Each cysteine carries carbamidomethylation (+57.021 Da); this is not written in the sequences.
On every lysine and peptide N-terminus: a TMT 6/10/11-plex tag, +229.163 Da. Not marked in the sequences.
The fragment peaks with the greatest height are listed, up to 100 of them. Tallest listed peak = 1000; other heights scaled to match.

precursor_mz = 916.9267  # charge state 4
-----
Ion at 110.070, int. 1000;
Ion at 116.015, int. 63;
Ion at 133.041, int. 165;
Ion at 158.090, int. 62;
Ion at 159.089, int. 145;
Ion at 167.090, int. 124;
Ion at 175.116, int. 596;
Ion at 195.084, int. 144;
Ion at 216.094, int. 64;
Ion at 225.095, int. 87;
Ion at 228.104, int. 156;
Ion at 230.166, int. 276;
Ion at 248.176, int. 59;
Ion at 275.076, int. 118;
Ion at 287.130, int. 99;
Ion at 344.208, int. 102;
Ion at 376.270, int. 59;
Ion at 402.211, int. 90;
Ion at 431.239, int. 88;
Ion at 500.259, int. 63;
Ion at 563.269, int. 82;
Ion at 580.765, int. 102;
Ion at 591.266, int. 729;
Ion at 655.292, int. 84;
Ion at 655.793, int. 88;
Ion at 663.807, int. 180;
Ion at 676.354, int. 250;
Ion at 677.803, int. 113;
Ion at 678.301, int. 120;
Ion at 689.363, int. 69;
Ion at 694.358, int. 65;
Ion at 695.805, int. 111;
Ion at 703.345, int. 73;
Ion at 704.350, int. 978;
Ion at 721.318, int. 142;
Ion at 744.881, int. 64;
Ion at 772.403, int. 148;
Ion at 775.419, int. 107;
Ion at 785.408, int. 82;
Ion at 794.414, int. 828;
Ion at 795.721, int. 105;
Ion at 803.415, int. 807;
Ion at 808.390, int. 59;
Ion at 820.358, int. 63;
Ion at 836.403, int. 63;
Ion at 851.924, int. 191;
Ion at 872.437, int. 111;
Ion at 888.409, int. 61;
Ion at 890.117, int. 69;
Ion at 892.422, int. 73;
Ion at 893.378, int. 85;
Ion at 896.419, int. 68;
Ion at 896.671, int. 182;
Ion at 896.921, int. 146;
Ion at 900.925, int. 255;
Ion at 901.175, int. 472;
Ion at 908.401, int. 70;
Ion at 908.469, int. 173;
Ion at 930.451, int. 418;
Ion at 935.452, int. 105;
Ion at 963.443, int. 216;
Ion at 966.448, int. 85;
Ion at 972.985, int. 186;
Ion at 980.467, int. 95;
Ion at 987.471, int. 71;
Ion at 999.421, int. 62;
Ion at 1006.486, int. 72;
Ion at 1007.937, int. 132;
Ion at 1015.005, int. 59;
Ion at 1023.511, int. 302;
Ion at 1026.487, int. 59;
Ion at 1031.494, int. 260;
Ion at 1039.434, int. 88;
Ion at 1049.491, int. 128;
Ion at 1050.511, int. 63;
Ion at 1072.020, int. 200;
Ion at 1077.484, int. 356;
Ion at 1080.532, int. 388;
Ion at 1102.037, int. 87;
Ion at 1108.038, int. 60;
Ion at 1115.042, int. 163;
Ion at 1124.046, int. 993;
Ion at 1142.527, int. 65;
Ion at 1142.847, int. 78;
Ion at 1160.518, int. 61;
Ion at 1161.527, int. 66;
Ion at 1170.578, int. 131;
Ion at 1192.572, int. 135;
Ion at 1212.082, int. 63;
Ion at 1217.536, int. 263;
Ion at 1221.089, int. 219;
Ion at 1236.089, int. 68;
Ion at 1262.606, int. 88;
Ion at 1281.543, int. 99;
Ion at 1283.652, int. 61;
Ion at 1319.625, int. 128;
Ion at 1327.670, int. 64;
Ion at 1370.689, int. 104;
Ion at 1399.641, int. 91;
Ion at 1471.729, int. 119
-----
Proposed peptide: NSCIVCNM(ox)GHSNTEIDVTSLRTPELTWER
Chance of being right: 98%
Mods: oxidation on M8; Formula: C149[13C]4H247N44[15N]O53S3; Calculated monoisotopic mass: 3663.7283 Da; Error: -13.8 ppm; Share of listed intensity explained: 76%; Bond coverage: 21 of 28; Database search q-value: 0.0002; Protein match: S-adenosylhomocysteine hydrolase-like protein 1 (Ahcyl1, Q80SW1); Protein positions: 390-418; Neutral mass: 3663.678 Da; Order not shown by the fragments: S19-R21, P23-E28
Peak assignments: 110.070: immonium H | 1124.046: y19^2 | 704.350: b4 | 794.414: y13^2 | 803.415: b5 | 591.266: b3 | 175.116: y1 | 901.175: p-CH4SO^4 13C | 930.451: y7 | 1080.532: y18^2 | 1077.484: b7 | 1023.511: y17^2 | 230.166: cleaved tag | 1217.536: b9-CH4SO | 1031.494: y8 | 900.925: p-CH4SO^4 | 676.354: a4 | 1221.089: y21^2 | 963.443: b6 | 1072.020: y18-NH3^2 | 851.924: y14^2 | 972.985: y16^2 | 908.469: y15^2 | 133.041: immonium C(cam) | 1115.042: y19-H2O^2 | 159.089: immonium W | 195.084: GH internal | 1192.572: y20^2 | 1170.578: y9-NH3 | 1049.491: a7 | 167.090: GH-CO internal | 1471.729: y12-NH3 | 275.076: CN internal | 775.419: a5 | 935.452: a6 | 1370.689: y11-NH3 | 344.208: b1 | 1281.543: b9 | 287.130: y2-NH3 | 1039.434: b16^2 | 431.239: b2 | 225.095: HS internal | 563.269: a3 | 785.408: b5-H2O | 1161.527: b8-CH4SO 13C | 694.358: y11^2 | 744.881: y12^2 | 216.094: NT internal | 1212.082: y21-H2O^2 | 158.090: y1-NH3 | 1160.518: b8-CH4SO | 1283.652: y10-NH3 | 1015.005: y17-NH3^2

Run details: Organism: Mus musculus. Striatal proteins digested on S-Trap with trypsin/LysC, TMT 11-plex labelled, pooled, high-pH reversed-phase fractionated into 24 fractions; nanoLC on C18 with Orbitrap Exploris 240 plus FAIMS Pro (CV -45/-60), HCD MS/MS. Sample details: run type: fraction series; material: striatum; mixed conditions: vehicle + L-dopa and sitagliptin + L-dopa; fraction: fraction 11. Peptides were produced with trypsin as the protease. Peptides were fragmented with HCD and the spectra were recorded on Orbitrap Exploris 240.